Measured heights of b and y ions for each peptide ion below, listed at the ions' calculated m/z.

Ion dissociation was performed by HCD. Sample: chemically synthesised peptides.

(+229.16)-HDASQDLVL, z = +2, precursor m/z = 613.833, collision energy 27
<pre>
231.17:6% (y2)
384.70:1% (b5 2+)
442.21:100% (b6 2+)
498.75:57% (b7 2+)
548.29:12% (b8 2+)
553.29:2% (b3)
640.33:1% (b4)
768.38:2% (b5)
883.41:10% (b6)
996.49:11% (b7)
</pre>

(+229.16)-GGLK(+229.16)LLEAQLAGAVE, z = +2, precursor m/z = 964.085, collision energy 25
<pre>
247.13:3% (y2)
375.19:1% (y4)
446.22:3% (y5)
559.31:3% (y6)
585.39:5% (b7 2+)
620.91:2% (b8 2+)
684.93:15% (b9 2+)
687.37:1% (y7)
741.48:36% (b10 2+)
758.40:2% (y8)
776.99:61% (b11 2+)
805.51:32% (b12 2+)
814.56:1% (b4)
841.02:100% (b13 2+)
890.56:98% (b14 2+)
927.64:1% (b5)
1040.72:2% (b6)
1169.77:2% (b7)
1240.80:1% (b8)
1368.86:1% (b9)
</pre>

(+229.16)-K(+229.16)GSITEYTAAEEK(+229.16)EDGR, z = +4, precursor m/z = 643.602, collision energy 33
<pre>
175.12:6% (y1)
232.14:91% (y2)
294.22:4% (b1 2+)
322.73:2% (b2 2+)
347.17:8% (y3)
366.24:10% (b3 2+)
417.24:10% (y5 2+)
422.79:10% (b4 2+)
473.31:8% (b5 2+)
476.21:1% (y4)
481.76:11% (y6 2+)
537.83:28% (b6 2+)
546.28:2% (y7 2+)
581.80:4% (y8 2+)
617.32:6% (y9 2+)
619.36:18% (b7 2+)
667.84:8% (y10 2+)
669.89:19% (b8 2+)
699.40:8% (b13 3+)
705.41:14% (b9 2+)
740.92:10% (b10 2+)
742.41:12% (b14 3+)
749.37:10% (y11 2+)
780.76:100% (b15 3+)
799.76:9% (b16 3+)
805.45:66% (b11 2+)
813.89:5% (y12 2+)
864.42:10% (y13 2+)
869.97:4% (b12 2+)
920.96:2% (y14 2+)
964.48:1% (y15 2+)
992.99:3% (y16 2+)
1091.55:2% (y7)
</pre>

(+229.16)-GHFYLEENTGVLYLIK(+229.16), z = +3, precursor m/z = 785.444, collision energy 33
<pre>
367.69:23% (b4 2+)
376.28:100% (y1)
424.25:21% (b2)
488.76:28% (b6 2+)
489.36:95% (y2)
553.28:35% (b7 2+)
571.32:12% (b3)
602.44:70% (y3)
610.30:32% (b8 2+)
660.82:25% (b9 2+)
689.34:73% (b10 2+)
734.38:24% (b4)
738.87:43% (b11 2+)
765.51:80% (y4)
795.41:14% (b12 2+)
847.47:18% (b5)
878.59:54% (y5)
976.51:19% (b6)
1034.68:8% (y7)
1105.55:9% (b7)
</pre>

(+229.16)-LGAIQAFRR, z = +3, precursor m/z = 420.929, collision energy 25
<pre>
166.11:1% (y2 2+)
175.12:39% (y1)
239.65:4% (y3 2+)
275.17:7% (y4 2+)
331.22:3% (y2)
339.20:14% (y5 2+)
343.25:4% (b1)
395.74:4% (y6 2+)
400.28:9% (b2)
431.26:1% (y7 2+)
459.77:15% (y8 2+)
471.31:100% (b3)
478.29:9% (y3)
543.83:48% (b8 2+)
549.33:18% (y4)
584.40:49% (b4)
677.38:7% (y5)
712.46:10% (b5)
783.49:6% (b6)
</pre>

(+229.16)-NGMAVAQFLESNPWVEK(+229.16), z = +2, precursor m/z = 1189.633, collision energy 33
<pre>
344.21:18% (b1)
376.28:61% (y1)
401.23:16% (b2)
505.32:55% (y2)
532.28:38% (b3)
603.31:70% (b4)
604.39:33% (y3)
702.38:66% (b5)
773.42:42% (b6)
790.47:8% (y4)
887.52:100% (y5)
901.48:45% (b7)
1001.56:17% (y6)
1048.54:33% (b8)
1088.59:36% (y7)
1161.63:25% (b9)
1217.64:18% (y8)
1290.67:29% (b10)
1330.72:13% (y9)
1377.70:10% (b11)
1477.79:14% (y10)
1491.75:28% (b12)
1605.85:11% (y11)
1676.88:15% (y12)
</pre>

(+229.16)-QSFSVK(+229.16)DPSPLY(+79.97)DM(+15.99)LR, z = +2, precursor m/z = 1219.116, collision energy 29
<pre>
175.12:7% (y1)
288.20:2% (y2)
358.23:6% (b1)
435.24:15% (y3)
445.26:3% (b2)
550.27:2% (y4)
592.33:4% (b3)
679.36:5% (b4)
778.43:6% (b5)
793.30:1% (y5)
830.40:1% (y11 2+)
923.45:2% (y13 2+)
1003.43:6% (y7)
1040.50:3% (y15 2+)
1132.06:3% (b15 2+)
1135.69:12% (b6)
1250.71:100% (b7)
1302.54:4% (y10)
1434.80:2% (b9)
</pre>

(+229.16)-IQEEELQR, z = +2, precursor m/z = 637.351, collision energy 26
<pre>
175.12:85% (y1)
303.18:7% (y2)
343.25:69% (b1)
416.26:66% (y3)
471.31:19% (b2)
545.30:46% (y4)
600.36:45% (b3)
674.35:37% (y5)
729.40:55% (b4)
803.39:16% (y6)
858.44:100% (b5)
931.45:59% (y7)
971.52:43% (b6)
1099.58:60% (b7)
</pre>